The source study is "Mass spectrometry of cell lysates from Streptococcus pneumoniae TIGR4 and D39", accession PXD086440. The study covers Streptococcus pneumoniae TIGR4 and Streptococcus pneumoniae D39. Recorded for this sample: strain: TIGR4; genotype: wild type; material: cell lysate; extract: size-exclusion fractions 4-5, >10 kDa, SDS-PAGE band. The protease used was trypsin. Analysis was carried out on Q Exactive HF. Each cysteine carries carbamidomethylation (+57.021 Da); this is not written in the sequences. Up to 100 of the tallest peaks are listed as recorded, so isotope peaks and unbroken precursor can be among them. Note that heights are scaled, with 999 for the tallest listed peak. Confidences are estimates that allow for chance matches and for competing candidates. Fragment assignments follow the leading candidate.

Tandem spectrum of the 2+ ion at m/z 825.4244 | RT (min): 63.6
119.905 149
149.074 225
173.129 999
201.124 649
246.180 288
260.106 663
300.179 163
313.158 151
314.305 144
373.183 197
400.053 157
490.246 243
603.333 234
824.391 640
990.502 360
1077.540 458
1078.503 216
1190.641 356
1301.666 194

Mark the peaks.
246.180 y2 +VK
490.246 y4 +ED
603.333 y5 +I
990.502 y9
1077.540 y10 +S
1190.641 y11 +L
201.124 b2 +TV
1301.666 y12-NH3
173.129 a2
260.106 int(MQ)

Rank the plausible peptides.
TVMQLSGTQTIEDVK - almost certain

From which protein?
L-lactate oxidase (lctO-2, A0A0H2UP66, Streptococcus pneumoniae), residues 341 to 355.

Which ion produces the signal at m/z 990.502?
m/z 990.502 represents y9, namely the last 9 residues (GTQTIEDVK), charge 1+.

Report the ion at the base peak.
m/z 173.129 is labelled a2, which refers to the first 2 residues (TV), charge 1+, minus CO.

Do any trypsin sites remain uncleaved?
Zero missed sites.